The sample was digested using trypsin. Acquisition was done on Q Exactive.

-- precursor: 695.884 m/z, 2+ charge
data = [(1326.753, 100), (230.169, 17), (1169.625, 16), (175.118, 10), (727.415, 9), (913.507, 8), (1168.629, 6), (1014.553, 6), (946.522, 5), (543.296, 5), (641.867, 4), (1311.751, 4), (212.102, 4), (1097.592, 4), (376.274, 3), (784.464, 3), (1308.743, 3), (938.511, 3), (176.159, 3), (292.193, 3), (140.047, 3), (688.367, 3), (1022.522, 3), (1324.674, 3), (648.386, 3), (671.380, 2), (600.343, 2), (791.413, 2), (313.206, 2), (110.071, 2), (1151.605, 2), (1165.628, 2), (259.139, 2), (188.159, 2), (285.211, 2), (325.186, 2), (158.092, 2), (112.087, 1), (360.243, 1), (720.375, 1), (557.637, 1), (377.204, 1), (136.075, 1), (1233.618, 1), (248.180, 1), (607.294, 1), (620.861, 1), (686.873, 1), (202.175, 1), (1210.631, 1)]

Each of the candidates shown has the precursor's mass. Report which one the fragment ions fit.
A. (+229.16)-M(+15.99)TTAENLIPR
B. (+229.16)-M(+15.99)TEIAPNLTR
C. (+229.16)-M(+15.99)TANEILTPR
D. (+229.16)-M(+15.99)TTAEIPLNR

B, that is, (+229.16)-M(+15.99)TEIAPNLTR.

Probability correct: 0.99
Annotation:
mz,ion
175.118,y1
600.343,y5
671.380,y6
784.464,y7
913.507,y8
1014.553,y9
377.204,b1
607.294,b3
720.375,b4
791.413,b5
158.092,y1-NH3
259.139,y2-NH3
543.296,b3-CH4SO
727.415,b5-CH4SO
938.511,b7-CH4SO
686.873,parent-H2O(2+)
112.087,R-NH3 immonium
230.169,whole tag